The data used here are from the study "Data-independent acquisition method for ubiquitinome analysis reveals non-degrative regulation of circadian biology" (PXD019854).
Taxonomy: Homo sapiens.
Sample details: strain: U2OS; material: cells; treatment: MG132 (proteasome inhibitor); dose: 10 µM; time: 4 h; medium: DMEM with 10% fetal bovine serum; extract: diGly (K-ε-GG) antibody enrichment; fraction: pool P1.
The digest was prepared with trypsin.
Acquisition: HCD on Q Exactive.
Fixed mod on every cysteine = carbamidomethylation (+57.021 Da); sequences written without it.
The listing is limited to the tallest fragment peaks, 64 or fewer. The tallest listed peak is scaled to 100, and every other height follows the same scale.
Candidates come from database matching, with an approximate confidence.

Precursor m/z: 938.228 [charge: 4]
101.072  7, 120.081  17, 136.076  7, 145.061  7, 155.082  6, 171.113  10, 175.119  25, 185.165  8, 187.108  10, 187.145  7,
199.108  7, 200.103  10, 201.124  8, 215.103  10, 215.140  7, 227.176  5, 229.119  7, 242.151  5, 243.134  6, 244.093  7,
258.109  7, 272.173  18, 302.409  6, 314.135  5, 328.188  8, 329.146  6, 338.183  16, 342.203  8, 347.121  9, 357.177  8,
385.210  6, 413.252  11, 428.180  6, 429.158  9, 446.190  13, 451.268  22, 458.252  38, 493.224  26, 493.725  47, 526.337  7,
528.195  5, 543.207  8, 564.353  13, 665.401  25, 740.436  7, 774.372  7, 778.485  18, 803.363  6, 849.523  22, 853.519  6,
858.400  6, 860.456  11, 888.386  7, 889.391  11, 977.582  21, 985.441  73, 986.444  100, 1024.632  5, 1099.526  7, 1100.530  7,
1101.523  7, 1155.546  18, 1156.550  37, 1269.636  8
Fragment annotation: 175.12 is y_1 +R, 338.18 is y_2 +Y, 451.27 is y_3 +L, 564.35 is y_4 +I, 665.40 is y_5 +T, 778.49 is y_6 +L, 849.52 is y_7 +A, 977.58 is y_8 +Q, 860.46 is y_15++, 858.40 is b_7, 774.37 is b_13++, 242.15 is int(VAA), 314.14 is int(PTD), 329.15 is int(AQE), 357.18 is int(QEV), 385.21 is int(AALE), 543.21 is int(PTDDN), 101.07 is imm. Q, 120.08 is imm. F, 136.08 is imm. Y
Possible sequences:
  TGK(gg)QEEAFTLAQEVAALEPTDDNSLQALTILYR (0.90)
Mods: a diglycine remnant of ubiquitin on K3 | Backbone bonds with an ion: 11 of 32 | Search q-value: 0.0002 | Protein: N-alpha-acetyltransferase 25, NatB auxiliary subunit (NAA25, Q14CX7) | Protein positions: 58-90